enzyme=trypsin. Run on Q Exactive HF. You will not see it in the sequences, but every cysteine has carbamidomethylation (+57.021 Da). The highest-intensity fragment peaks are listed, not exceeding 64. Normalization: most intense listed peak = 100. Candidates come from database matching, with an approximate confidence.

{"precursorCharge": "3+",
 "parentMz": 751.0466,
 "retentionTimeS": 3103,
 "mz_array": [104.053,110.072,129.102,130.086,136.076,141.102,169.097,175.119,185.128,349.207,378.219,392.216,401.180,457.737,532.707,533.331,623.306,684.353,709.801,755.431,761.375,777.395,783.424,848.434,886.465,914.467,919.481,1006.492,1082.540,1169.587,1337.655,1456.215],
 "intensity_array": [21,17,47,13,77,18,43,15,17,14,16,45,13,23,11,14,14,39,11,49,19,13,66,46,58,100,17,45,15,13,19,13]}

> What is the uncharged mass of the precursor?
It comes to 2250.118 Da, via (m/z − 1.00728) × 3.

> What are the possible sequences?
HRGYLGVMPAYSAAEDALTTK (high)

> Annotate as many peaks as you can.
m/z 914.47: b8+
m/z 136.08: imm. Y
m/z 783.42: b7+
m/z 886.47: a8+
m/z 755.43: a7+
m/z 129.10: y1-H2O+
m/z 848.43: y8+
m/z 1006.49: y10+
m/z 392.22: b7++
m/z 169.10: internal-PA
m/z 684.35: b6+
m/z 457.74: b8++
m/z 104.05: imm. M
m/z 1337.66: y13+
m/z 141.10: internal-PA-CO
m/z 919.48: y9+
m/z 110.07: imm. H
m/z 185.13: internal-AL
m/z 1082.54: b10+
m/z 533.33: y5+
m/z 623.31: b11++
m/z 349.21: y3+
m/z 777.40: y7+
m/z 130.09: y1-NH3+
m/z 1169.59: y11+

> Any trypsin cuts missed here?
The peptide has 1, after R2.